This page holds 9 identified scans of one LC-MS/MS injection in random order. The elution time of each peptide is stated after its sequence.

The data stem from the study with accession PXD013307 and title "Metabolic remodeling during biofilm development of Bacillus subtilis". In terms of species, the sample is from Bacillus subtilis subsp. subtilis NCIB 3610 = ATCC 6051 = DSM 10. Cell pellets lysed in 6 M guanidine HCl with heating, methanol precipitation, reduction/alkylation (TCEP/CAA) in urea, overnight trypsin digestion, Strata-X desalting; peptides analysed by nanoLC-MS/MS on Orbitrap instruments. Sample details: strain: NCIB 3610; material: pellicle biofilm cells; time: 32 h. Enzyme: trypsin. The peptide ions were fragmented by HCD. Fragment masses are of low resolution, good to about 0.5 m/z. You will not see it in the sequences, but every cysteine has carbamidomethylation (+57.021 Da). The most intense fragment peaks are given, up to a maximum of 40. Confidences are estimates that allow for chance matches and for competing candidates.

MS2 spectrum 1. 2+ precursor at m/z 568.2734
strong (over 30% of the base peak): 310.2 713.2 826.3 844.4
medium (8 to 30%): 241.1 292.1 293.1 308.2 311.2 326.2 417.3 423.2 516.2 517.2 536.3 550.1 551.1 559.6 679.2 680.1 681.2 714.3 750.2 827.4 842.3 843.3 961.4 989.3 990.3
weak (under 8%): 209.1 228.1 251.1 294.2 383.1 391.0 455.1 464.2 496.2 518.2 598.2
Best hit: (pyro)-QSERNDIYK - 99%
Ions assigned: 713.2 (b6), 826.3 (b7), 310.2 (y2), 989.3 (b8), 714.3 (b6 13C), 292.1 (y2-H2O), 827.4 (b7 13C), 961.4 (a8), 423.2 (y3), 990.3 (b8 13C), 598.2 (b5)
Elution time: 19.9 minutes

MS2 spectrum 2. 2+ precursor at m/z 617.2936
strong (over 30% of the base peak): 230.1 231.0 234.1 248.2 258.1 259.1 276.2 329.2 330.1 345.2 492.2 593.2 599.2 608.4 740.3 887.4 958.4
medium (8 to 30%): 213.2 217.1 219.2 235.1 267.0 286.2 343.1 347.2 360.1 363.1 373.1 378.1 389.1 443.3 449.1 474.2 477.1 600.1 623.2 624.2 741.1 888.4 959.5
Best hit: QFAFFTEESK - 99%
Ions assigned: 608.4 (prec-H2O^2+), 740.3 (y6), 593.2 (y5), 958.4 (y8), 248.2 (a2), 234.1 (y2), 258.1 (b2-H2O), 887.4 (y7), 329.2 (b3-H2O), 492.2 (y4), 276.2 (b2), 474.2 (y4-H2O), 363.1 (y3), 217.1 (y2-NH3), 347.2 (b3), 741.1 (y6 13C), 477.1 (b4-NH3), 959.5 (y8 13C), 623.2 (b5-H2O), 888.4 (y7 13C)
Elution time: 43.4 minutes

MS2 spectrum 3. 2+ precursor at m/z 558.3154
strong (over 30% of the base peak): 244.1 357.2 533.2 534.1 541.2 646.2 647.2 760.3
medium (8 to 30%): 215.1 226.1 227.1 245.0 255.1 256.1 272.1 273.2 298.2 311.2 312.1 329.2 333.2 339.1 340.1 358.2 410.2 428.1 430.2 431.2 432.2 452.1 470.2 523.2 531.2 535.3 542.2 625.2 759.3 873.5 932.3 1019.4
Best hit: ENILLGGFPR - 99%
Ions assigned: 533.2 (y5), 244.1 (b2), 646.2 (y6), 357.2 (b3), 339.1 (b3-H2O), 759.3 (y7), 255.1 (y2-NH3), 470.2 (b4), 452.1 (b4-H2O), 272.1 (y2), 329.2 (a3)
Elution time: 47.2 minutes

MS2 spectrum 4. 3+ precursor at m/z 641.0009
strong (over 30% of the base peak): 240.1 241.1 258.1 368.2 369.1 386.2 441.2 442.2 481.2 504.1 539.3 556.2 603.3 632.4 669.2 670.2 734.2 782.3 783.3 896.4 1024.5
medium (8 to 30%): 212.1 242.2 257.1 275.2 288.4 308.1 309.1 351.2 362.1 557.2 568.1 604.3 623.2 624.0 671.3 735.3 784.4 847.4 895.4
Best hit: KIDM(ox)VMINNNNTELKK - 90%; alternatively KIDMVM(ox)INNNNTELKK - 10%
Ions assigned (first sequence): 783.3 (y13^2+), 504.1 (b4), 603.3 (b5), 734.2 (b6), 481.2 (b8^2+ or y8^2+), 257.1 (y2-H2O), 847.4 (b7), 275.2 (y2), 604.3 (b5 13C), 735.3 (b6 13C)
Elution time: 26.2 minutes

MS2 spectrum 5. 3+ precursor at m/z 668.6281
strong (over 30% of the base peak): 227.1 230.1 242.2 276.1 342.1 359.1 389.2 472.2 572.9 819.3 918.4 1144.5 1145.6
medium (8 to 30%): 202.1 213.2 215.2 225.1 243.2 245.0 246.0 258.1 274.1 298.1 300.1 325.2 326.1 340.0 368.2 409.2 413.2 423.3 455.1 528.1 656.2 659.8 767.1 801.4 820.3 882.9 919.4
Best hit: NDELLCDPEVYQDHEK - 99%
Ions assigned: 1144.5 (y9), 230.1 (b2), 572.9 (y9^2+), 359.1 (b3), 819.3 (y6), 276.1 (y2), 1145.6 (y9 13C), 918.4 (y7), 472.2 (b4), 413.2 (y3), 767.1 (y12^2+), 528.1 (y4), 202.1 (a2), 820.3 (y6 13C), 656.2 (y5), 801.4 (y6-H2O), 455.1 (b4-NH3), 258.1 (y2-H2O), 919.4 (y7 13C)
Elution time: 33.6 minutes

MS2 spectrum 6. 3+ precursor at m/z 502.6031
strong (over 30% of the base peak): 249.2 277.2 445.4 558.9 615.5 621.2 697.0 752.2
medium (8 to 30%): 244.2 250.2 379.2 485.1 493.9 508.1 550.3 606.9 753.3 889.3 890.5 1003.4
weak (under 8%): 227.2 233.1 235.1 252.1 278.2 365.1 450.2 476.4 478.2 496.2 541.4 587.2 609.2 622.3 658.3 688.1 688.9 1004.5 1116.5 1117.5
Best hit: LYILNHMLEGFR - 99%
Ions assigned: 615.5 (y10^2+), 249.2 (a2), 558.9 (y9^2+), 697.0 (y11^2+), 277.2 (b2), 445.4 (y7^2+), 752.2 (y6), 621.2 (y5), 508.1 (y4), 1003.4 (y8), 889.3 (y7), 379.2 (y3), 493.9 (y8-NH3^2+), 753.3 (y6 13C), 890.5 (y7 13C), 1116.5 (y9), 1004.5 (y8 13C), 622.3 (y5 13C), 1117.5 (y9 13C)
Elution time: 52.8 minutes

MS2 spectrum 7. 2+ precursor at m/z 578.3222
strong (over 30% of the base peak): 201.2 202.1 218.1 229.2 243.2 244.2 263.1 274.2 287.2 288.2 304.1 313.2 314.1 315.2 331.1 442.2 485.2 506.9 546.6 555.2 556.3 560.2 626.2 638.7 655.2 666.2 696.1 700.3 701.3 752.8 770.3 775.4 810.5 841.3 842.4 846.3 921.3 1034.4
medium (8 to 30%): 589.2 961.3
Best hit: SGGLADVAGALPK - 99%
Ions assigned: 244.2 (y2), 841.3 (y9), 202.1 (b3), 556.3 (y6), 770.3 (y8), 485.2 (y5), 655.2 (y7), 842.4 (y9 13C)
Elution time: 40.2 minutes

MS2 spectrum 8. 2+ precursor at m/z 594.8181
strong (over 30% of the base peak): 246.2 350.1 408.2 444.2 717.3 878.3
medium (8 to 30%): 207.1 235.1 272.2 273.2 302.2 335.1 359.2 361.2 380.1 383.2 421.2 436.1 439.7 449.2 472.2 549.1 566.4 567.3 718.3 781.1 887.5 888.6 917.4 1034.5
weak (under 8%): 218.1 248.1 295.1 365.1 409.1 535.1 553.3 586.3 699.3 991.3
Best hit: GPM(ox)GLPALTSTK - 99%
Ions assigned: 717.3 (y7), 350.1 (y7-H2O^2+), 444.2 (y9^2+ or a5), 718.3 (y7 13C), 887.5 (y9), 436.1 (y4), 472.2 (b5), 335.1 (y3), 359.2 (b4 or y7^2+), 566.4 (y11^2+), 302.2 (b3), 888.6 (y9 13C), 549.1 (y5), 1034.5 (y10), 699.3 (y7-H2O), 248.1 (y2)
Elution time: 33.9 minutes

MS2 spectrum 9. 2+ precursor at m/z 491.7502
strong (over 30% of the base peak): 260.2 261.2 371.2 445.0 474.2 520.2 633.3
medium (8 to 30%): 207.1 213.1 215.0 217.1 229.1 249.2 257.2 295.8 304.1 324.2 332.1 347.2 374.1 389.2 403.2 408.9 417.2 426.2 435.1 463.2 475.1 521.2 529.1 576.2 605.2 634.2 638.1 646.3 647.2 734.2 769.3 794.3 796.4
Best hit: EGYLMEIK - 99%
Ions assigned: 520.2 (y4), 260.2 (y2), 633.3 (y5), 371.2 (y3-H2O), 389.2 (y3), 521.2 (y4 13C), 576.2 (b5-H2O), 796.4 (y6), 463.2 (b4), 634.2 (y5 13C), 332.1 (b3-H2O)
Elution time: 37.3 minutes